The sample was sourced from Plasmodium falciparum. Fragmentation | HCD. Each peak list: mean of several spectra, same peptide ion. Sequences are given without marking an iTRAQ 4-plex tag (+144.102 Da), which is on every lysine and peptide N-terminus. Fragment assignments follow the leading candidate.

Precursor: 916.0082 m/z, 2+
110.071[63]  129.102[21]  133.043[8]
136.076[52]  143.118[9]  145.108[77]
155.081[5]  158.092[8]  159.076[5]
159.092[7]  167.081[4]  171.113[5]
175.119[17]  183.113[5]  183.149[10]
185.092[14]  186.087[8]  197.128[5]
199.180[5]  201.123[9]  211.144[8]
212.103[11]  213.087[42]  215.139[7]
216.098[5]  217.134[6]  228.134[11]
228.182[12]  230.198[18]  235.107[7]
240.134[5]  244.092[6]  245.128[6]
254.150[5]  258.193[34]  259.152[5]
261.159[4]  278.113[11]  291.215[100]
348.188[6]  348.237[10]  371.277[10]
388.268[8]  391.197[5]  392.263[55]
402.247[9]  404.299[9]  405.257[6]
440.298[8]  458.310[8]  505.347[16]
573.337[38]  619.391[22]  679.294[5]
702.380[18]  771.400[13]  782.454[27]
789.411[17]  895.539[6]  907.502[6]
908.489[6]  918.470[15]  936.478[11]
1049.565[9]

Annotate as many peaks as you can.
136.076 = immonium Y, 145.108 = cleaved tag, 183.113 = LS-H2O internal, 197.128 = IT-H2O internal, 201.123 = LS internal, 215.139 = IT internal, 228.134 = NI internal, 230.198 = a1, 235.107 = SF internal, 258.193 = b1, 261.159 = FI internal, 278.113 = YN internal, 291.215 = y1, 348.188 = SFI internal, 371.277 = b2, 391.197 = IYN internal, 392.263 = y2, 440.298 = b3-H2O, 458.310 = b3, 505.347 = y3, 573.337 = b4, 619.391 = y4, 702.380 = b5, 771.400 = b6-H2O, 782.454 = y5, 789.411 = b6, 895.539 = y6, 907.502 = prec-NH3^2, 908.489 = a7, 918.470 = b7-H2O, 936.478 = b7, 1049.565 = b8

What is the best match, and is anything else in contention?
ILSDESFIYNITK (confidence 0.99)